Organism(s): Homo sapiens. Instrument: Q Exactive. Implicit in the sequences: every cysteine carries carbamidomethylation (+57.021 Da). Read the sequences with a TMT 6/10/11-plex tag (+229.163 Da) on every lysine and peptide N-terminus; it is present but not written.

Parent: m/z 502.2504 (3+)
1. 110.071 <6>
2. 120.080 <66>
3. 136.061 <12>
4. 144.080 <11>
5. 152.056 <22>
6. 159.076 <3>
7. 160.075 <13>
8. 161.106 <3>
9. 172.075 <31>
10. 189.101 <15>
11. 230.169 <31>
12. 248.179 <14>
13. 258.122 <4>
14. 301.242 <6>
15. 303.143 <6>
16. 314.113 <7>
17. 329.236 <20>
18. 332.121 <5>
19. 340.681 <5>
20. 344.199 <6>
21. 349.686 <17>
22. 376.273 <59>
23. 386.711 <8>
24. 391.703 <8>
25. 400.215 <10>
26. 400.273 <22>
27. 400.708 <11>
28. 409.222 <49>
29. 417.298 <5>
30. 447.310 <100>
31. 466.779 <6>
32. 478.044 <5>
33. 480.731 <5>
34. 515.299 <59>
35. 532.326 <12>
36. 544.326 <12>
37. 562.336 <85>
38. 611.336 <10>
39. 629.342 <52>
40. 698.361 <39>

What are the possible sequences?
VADNS[+79.9663]FDAK
Estimated confidence: 0.99
Close rivals: none

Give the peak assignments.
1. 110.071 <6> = none
2. 120.080 <66> = imm F
3. 136.061 <12> = none
4. 144.080 <11> = none
5. 152.056 <22> = none
6. 159.076 <3> = none
7. 160.075 <13> = none
8. 161.106 <3> = none
9. 172.075 <31> = none
10. 189.101 <15> = none
11. 230.169 <31> = cleaved tag
12. 248.179 <14> = none
13. 258.122 <4> = none
14. 301.242 <6> = a1
15. 303.143 <6> = none
16. 314.113 <7> = none
17. 329.236 <20> = b1
18. 332.121 <5> = none
19. 340.681 <5> = none
20. 344.199 <6> = none
21. 349.686 <17> = none
22. 376.273 <59> = y1
23. 386.711 <8> = none
24. 391.703 <8> = none
25. 400.215 <10> = none
26. 400.273 <22> = b2
27. 400.708 <11> = none
28. 409.222 <49> = none
29. 417.298 <5> = none
30. 447.310 <100> = y2
31. 466.779 <6> = none
32. 478.044 <5> = none
33. 480.731 <5> = none
34. 515.299 <59> = b3
35. 532.326 <12> = none
36. 544.326 <12> = y3-H2O
37. 562.336 <85> = y3
38. 611.336 <10> = b4-H2O
39. 629.342 <52> = b4
40. 698.361 <39> = b5-H3PO4